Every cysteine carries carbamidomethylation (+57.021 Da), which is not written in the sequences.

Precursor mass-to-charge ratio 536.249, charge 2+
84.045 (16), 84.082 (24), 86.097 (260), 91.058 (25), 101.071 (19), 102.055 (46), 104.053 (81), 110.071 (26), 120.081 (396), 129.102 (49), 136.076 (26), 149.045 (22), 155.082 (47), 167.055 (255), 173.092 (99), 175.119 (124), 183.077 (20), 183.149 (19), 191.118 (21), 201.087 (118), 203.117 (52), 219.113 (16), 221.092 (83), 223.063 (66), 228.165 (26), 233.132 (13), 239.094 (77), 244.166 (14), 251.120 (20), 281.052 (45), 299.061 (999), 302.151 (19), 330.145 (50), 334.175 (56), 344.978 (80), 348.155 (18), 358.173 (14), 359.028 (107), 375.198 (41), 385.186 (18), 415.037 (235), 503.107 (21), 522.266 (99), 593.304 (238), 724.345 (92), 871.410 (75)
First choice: EAFMAFAER
Probability: 99%
Modified residues: none | Molecular formula: C48H70N12O14S | Calculated monoisotopic mass: 1070.4855 Da | Bond coverage: 6 of 8 | Species: Caulobacter vibrioides | Observed mass: 1070.483 Da | Order not shown by the fragments: E1-A2, A7-E8
Assigned peaks:
E-18 immonium: 84.05
a1: 102.06
M immonium: 104.05
F immonium: 120.08
a2: 173.09
y1: 175.12
b2-18: 183.08
b2: 201.09
b3-18: 330.15
b3: 348.16
y3-17: 358.17
y3: 375.20
y4: 522.27
y5: 593.30
y6: 724.35
y7: 871.41

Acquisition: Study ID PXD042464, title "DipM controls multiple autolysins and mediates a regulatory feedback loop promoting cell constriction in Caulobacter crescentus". This sample is of Caulobacter vibrioides origin. The sample: strain: NA1000 derivative; material: cells; extract: anti-FLAG co-immunoprecipitation after formaldehyde crosslinking. The digesting enzyme was trypsin. The instrument in this experiment was Q Exactive Plus; ions were fragmented by HCD.